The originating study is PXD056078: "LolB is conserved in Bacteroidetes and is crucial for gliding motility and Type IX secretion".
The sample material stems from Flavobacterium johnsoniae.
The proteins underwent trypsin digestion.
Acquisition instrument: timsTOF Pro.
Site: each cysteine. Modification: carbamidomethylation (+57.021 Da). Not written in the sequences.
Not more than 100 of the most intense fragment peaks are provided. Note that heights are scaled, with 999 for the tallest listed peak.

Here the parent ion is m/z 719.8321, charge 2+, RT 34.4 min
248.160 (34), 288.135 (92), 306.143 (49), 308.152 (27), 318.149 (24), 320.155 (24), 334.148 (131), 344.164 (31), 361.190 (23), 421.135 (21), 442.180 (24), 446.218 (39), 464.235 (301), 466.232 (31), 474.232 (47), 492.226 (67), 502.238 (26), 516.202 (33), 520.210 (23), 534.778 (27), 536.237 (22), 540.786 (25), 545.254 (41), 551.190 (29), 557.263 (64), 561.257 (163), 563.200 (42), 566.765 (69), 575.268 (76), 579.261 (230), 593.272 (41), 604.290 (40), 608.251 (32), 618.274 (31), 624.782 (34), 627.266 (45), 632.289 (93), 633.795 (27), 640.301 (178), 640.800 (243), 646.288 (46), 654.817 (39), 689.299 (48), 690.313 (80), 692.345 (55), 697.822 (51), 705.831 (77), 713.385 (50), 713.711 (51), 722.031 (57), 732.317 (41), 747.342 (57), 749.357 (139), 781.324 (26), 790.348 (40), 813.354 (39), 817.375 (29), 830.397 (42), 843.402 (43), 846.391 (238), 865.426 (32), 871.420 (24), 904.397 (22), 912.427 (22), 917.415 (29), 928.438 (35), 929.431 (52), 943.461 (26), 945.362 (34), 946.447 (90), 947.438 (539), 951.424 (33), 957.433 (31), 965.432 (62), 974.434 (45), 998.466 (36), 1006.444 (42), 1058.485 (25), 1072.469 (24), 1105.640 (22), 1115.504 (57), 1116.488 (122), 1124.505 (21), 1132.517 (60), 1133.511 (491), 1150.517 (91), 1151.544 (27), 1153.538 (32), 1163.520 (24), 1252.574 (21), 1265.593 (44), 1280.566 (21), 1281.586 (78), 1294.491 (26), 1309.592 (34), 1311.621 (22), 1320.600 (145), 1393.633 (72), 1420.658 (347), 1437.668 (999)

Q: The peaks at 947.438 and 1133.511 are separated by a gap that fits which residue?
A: Gap of 186.073 observed, consistent with residue mass 186.079 for tryptophan (W).

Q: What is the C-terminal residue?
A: Residue: lysine (K).

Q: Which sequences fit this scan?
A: ASFWTN[-17.0265]GIDSETK (confidence 0.90)

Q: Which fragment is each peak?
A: y2 +TK 248.160; y4 +SE 464.235; y5 +D 579.261; y6 +I 692.345; y7 +G 749.357; y8 +N[-17.0265] 846.391; y9 +T 947.438; y10 +W 1133.511; y11 +F 1280.566; y11²⁺ 640.800; b3 +ASF 306.143; b4 +W 492.226; b5 +T 593.272; y4-H2O 446.218; y5-H2O 561.257; y9-H2O 929.431; y10-H2O 1115.504; y10-NH3 1116.488; y11-NH3²⁺ 632.289; b3-H2O 288.135; b5-H2O 575.268

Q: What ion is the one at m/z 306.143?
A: The peak at m/z 306.143 belongs to b3, i.e. the first 3 residues (ASF), charge 1+.

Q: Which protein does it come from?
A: Iron complex outermembrane recepter protein (SAMN05444388_101451, A0A1M5GK54), residues 733 to 745 (other genes whose proteins hold it: 1).